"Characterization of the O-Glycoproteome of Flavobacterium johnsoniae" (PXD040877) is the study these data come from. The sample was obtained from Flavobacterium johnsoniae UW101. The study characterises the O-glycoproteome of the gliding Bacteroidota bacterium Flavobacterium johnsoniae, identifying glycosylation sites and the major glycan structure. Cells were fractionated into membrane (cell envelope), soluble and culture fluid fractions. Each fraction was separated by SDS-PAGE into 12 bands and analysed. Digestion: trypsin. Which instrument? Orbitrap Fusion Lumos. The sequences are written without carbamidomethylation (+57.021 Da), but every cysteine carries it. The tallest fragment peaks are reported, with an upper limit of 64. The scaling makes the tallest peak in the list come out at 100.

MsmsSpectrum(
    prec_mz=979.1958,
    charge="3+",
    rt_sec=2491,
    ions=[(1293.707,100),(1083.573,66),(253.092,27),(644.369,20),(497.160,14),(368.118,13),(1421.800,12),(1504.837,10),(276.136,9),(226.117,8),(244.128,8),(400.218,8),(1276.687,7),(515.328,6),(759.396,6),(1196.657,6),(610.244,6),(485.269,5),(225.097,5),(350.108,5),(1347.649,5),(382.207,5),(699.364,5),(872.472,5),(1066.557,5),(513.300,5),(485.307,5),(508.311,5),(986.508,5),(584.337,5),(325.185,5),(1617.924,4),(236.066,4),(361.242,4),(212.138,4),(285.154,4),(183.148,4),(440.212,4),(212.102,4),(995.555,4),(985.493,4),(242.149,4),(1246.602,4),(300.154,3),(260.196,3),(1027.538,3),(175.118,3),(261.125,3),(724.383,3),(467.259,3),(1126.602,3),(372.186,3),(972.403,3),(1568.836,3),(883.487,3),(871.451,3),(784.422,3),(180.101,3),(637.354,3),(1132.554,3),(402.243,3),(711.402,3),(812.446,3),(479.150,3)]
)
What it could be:
- VDKGLADLASGVQLM(ox)KPIPNLDELLNR	99%
Error: -6.6 ppm | Backbone bonds with an ion: 19 of 26 | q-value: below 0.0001 | Protein: Fructose-bisphosphate aldolase class 1 (fda, A5FLD7) | Position in protein: 106-132 | Measured neutral mass: 2934.566 Da | Order not shown by the fragments: V1-G4, S10-G11, Q13-L14, P19-N20, L25-N26
Fragment annotation: 175.12 = y1; 212.10 = internal PN; 242.15 = internal QL; 244.13 = internal DK; 261.13 = internal LM(ox); 276.14 = internal M(ox)K; 285.15 = internal GVQ; 300.15 = internal LAD; 325.19 = b3-H2O; 372.19 = internal SGVQ; 382.21 = b4-H2O; 400.22 = b4; 402.24 = y3; 440.21 = internal PNLD; 485.31 = a5; 513.30 = b5; 515.33 = y4; 584.34 = b6; 644.37 = y5; 699.36 = b7; 711.40 = y12 2+; 759.40 = y6; 812.45 = b8; 872.47 = y7; 883.49 = b9; 1027.54 = b11; 1083.57 = y9; 1126.60 = b12; 1196.66 = y10; 1276.69 = y11-NH3; 1293.71 = y11; 1421.80 = y12; 1504.84 = y13-CH4SO; 1568.84 = y13; 1617.92 = y14-CH4SO